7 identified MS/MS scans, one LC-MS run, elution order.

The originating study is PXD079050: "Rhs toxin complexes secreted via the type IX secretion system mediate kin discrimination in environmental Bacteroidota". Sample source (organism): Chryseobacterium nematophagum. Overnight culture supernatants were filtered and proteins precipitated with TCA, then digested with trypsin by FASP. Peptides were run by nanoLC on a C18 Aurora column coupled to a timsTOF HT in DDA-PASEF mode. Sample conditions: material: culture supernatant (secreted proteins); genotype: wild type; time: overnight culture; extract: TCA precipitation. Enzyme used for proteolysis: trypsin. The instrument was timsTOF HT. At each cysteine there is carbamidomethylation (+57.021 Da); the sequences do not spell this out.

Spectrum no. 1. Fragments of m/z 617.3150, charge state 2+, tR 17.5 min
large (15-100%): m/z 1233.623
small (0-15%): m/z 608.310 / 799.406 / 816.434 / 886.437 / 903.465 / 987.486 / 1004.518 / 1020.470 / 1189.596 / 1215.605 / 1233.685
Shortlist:
1. TGATSGGELRER (90%)
Assignments:
816.434,y7
903.465,y8
1004.518,y9
799.406,y7-17
886.437,y8-17
987.486,y9-17
608.310,precursor-18^2
1233.623,precursor

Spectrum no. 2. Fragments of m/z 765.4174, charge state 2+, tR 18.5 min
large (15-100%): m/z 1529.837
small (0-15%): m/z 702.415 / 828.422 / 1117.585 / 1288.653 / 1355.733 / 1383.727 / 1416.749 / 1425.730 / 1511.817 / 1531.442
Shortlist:
1. LKGNGGSVDVKDNVK (90%)
Assignments:
702.415,y6
1117.585,y11
1288.653,y13
1416.749,y14
828.422,b9
1383.727,b14
1355.733,a14
1529.837,precursor

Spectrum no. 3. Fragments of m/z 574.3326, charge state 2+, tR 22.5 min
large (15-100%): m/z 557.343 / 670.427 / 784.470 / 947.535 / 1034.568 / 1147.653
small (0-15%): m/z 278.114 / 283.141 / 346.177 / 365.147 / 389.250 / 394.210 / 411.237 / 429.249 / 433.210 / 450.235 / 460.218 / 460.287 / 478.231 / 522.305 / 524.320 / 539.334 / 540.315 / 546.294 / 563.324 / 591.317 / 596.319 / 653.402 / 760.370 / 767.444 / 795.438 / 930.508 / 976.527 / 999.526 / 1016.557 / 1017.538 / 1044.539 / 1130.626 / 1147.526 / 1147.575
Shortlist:
1. ISYNIPANKK (99%)
Assignments:
389.250,y3
460.287,y4
557.343,y5
670.427,y6
784.470,y7
947.535,y8
1034.568,y9
478.231,b4
591.317,b5
540.315,y5-17
653.402,y6-17
767.444,y7-17
930.508,y8-17
1016.557,y9-18
1017.538,y9-17
346.177,b3-18
460.218,b4-18
450.235,a4
563.324,a5
1147.653,precursor
278.114,internal YN
283.141,internal PAN
365.147,internal SYN
411.237,internal PANK

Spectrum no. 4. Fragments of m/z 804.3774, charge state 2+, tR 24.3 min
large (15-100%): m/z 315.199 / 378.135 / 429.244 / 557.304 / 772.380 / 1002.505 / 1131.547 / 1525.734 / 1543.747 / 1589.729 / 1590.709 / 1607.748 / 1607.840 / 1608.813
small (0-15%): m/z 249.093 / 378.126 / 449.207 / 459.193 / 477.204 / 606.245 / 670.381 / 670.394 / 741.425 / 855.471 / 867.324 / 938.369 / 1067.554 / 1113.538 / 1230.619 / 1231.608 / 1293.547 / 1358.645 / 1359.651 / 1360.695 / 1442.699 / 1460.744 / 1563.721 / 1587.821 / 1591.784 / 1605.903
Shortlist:
1. M(ox)TEVEM(ox)NAIQNPAK (99%)
Assignments:
315.199,y3
429.244,y4
557.304,y5
670.394,y6
741.425,y7
855.471,y8
1002.505,y9
1131.547,y10
1230.619,y11
1359.651,y12
249.093,b2
378.135,b3
477.204,b4
606.245,b5
867.324,b7
938.369,b8
1293.547,b11
1067.554,y10-64
1113.538,y10-18
1442.699,y13-18
459.193,b4-18
449.207,a4
772.380,precursor-64^2
1607.748,precursor

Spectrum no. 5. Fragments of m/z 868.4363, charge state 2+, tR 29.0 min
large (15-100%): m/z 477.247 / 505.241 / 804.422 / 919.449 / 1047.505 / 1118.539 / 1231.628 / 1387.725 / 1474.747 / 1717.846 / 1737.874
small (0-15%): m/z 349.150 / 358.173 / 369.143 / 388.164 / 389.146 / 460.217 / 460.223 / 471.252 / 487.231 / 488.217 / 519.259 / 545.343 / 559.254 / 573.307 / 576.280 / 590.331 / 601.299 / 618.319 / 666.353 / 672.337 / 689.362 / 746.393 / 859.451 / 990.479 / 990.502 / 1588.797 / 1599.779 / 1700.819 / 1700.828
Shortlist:
1. FNSGVIAGADGSDKIER (99%)
Assignments:
545.343,y4
804.422,y7
919.449,y8
460.223,y8^2
990.479,y9
1047.505,y10
1118.539,y11
1231.628,y12
1387.725,y14
1474.747,y15
1588.797,y16
349.150,b3
505.241,b5
618.319,b6
689.362,b7
746.393,b8
388.164,b4-18
389.146,b4-17
487.231,b5-18
488.217,b5-17
601.299,b6-17
672.337,b7-17
477.247,a5
590.331,a6
358.173,internal NSGV

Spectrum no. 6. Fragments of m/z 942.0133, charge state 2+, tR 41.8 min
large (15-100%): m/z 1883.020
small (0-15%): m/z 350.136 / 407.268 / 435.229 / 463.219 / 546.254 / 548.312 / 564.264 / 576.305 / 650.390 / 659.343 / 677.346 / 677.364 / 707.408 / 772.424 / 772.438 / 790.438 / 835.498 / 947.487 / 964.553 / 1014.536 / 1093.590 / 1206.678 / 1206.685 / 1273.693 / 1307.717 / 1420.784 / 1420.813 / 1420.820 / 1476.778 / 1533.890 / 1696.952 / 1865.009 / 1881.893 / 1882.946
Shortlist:
1. GEYIITIEEKGKDIFK (99%)
Assignments:
407.268,y3
650.390,y5
707.408,y6
835.498,y7
964.553,y8
1093.590,y9
1206.678,y10
1307.717,y11
1420.813,y12
1533.890,y13
1696.952,y14
350.136,b3
463.219,b4
576.305,b5
677.346,b6
790.438,b7
1476.778,b13
659.343,b6-18
772.424,b7-18
548.312,a5
1883.020,precursor

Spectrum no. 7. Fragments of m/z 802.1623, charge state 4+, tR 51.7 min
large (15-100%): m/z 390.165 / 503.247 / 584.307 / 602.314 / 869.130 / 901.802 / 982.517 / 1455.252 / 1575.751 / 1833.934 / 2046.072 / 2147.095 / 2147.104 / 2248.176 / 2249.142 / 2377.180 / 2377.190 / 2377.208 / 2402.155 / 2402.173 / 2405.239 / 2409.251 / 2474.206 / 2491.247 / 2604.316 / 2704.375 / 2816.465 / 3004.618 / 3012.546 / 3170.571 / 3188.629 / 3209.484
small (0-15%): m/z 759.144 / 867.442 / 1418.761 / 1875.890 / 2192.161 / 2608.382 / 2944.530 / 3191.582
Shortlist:
1. SSSQIVLNETTNVVEVFIDKKPM(ox)PCPTR (90%)
Assignments:
867.442,y14^2
2046.072,y17
2147.095,y18
2248.176,y19
2377.190,y20
2491.247,y21
2604.316,y22
901.802,y23^3
2816.465,y24
2944.530,y25
390.165,b4
503.247,b5
602.314,b6
2474.206,y21-17
584.307,b6-18